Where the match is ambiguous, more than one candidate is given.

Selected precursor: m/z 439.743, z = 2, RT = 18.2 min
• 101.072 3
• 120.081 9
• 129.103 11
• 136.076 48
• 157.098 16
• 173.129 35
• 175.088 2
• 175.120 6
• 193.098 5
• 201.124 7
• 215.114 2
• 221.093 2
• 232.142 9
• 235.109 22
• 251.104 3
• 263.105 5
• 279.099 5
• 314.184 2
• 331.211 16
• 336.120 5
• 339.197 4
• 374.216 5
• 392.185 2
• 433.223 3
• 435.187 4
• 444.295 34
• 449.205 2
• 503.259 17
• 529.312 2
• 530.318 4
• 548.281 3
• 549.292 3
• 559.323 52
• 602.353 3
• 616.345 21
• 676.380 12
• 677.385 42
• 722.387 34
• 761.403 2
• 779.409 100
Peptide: VGYDLVGR 0.99
Modified residues: none; Molecular formula: C39H63N11O12; Theoretical neutral mass: 877.4658 Da; Matched intensity: 64%; Bond coverage: 7 of 7; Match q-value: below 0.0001; Protein's organism: Acididesulfobacillus acetoxydans; Residues whose order the peaks leave open: none
Ions assigned:
| m/z | ion |
|---|---|
| 129.103 | a(2) |
| 136.076 | imm(Y) |
| 157.098 | b(2) |
| 175.120 | y(1) |
| 193.098 | internal GY-28 |
| 215.114 | y(2)-17 |
| 221.093 | internal GY |
| 232.142 | y(2) |
| 251.104 | internal YD-28 |
| 279.099 | internal YD |
| 314.184 | y(3)-17 |
| 331.211 | y(3) |
| 336.120 | internal GYD |
| 392.185 | internal YDL |
| 435.187 | b(4) |
| 444.295 | y(4) |
| 449.205 | internal GYDL |
| 559.323 | y(5) |
| 722.387 | y(6) |
| 761.403 | y(7)-18 |
| 779.409 | y(7) |

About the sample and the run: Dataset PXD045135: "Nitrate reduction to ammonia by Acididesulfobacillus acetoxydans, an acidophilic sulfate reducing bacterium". The biological source of the sample is Acididesulfobacillus acetoxydans. Experimental condition: strain: DSM 29876; material: cells; medium: anoxic basal medium with glycerol and yeast extract; time: mid-exponential phase; treatment: nitrate as electron acceptor (20 mM nitrate). Cleaved with trypsin. Instrument: Orbitrap Exploris 480 (fragmentation by HCD).